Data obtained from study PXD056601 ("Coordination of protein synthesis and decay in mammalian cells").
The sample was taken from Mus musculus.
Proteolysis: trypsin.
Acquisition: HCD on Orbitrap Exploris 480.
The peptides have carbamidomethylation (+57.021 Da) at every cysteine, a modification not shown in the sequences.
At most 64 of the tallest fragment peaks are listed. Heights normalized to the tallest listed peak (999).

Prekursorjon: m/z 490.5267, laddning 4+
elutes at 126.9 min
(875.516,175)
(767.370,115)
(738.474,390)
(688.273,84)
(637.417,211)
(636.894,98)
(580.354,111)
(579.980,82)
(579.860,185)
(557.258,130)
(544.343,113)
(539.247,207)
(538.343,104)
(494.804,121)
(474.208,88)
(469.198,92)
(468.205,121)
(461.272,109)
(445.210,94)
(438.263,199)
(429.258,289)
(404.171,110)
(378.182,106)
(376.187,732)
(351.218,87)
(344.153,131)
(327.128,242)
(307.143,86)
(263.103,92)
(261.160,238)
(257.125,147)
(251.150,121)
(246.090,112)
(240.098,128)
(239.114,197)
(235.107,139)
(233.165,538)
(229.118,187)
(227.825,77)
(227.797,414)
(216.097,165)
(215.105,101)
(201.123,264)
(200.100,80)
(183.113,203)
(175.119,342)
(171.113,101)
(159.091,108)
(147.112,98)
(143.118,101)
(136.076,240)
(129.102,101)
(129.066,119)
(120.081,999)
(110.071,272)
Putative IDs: {"QVEEAMLAVLHTVLLHR": "99%"}
PTMs: none | Elemental formula: C87H147N25O24S | Calculated monoisotopic mass: 1958.0772 Da | Mass error: +0.3 ppm | Cleavages seen: 9 of 16 | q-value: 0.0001 | From protein: Autophagy-related protein 101 (Atg101, Q9D8Z6) | Protein positions: 16-32 | Taxon: Mus musculus | Order not shown by the fragments: Q1-A5, M6-L7, L14-H16
Fragment matches: 175.119 = y1 +R; 538.343 = y4 +LLH; 637.417 = y5 +V; 738.474 = y6 +T; 875.516 = y7 +H; 438.263 = y7^2; 494.804 = y8^2 +L; 544.343 = y9^2 +V; 579.860 = y10^2 +A; 557.258 = b5; 261.160 = y4-17^2; 429.258 = y7-18^2; 468.205 = b4-18; 469.198 = b4-17; 539.247 = b5-18; 445.210 = internal EAML; 110.071 = immonium H